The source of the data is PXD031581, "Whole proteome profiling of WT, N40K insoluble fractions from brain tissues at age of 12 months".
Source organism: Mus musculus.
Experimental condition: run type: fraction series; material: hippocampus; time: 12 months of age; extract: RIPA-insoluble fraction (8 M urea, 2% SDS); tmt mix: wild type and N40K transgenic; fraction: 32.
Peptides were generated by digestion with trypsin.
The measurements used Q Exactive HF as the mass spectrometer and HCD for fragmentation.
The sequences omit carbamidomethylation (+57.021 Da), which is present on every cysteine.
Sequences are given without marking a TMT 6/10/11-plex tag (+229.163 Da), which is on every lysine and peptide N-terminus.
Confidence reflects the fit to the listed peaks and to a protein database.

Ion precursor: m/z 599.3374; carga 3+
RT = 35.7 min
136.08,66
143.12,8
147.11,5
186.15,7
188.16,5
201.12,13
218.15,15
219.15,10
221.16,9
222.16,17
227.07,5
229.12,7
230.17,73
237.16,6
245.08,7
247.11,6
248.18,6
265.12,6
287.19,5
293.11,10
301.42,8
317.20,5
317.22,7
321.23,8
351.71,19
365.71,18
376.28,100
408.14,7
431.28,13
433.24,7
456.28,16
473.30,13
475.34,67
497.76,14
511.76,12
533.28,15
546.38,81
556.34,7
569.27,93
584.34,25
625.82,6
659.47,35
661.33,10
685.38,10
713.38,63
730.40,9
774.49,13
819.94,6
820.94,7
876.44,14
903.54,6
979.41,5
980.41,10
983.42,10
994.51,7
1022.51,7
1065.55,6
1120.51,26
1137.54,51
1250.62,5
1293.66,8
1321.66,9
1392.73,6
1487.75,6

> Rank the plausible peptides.
1. SRQEYEDIAVK | 99%

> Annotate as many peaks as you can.
imm. Y = 136.08; internal-DI-CO = 201.12; internal-ED-H2O = 227.07; internal-DI = 229.12; whole tag = 230.17; b2++ = 237.16; internal-ED = 245.08; internal-EY-CO = 265.12; internal-EY = 293.11; b1 = 317.20; b4++ = 365.71; y1 = 376.28; internal-YED = 408.14; b2-NH3 = 456.28; b2 = 473.30; y2 = 475.34; b6++ = 511.76; y3 = 546.38; b7++ = 569.27; b3-NH3 = 584.34; b8++ = 625.82; y4 = 659.47; b9++ = 661.33; b4-NH3 = 713.38; b4 = 730.40; y5 = 774.49; b5-NH3 = 876.44; y6 = 903.54; a6 = 994.51; b6 = 1022.51; b7-NH3 = 1120.51; b7 = 1137.54; b8 = 1250.62; a9 = 1293.66; b9 = 1321.66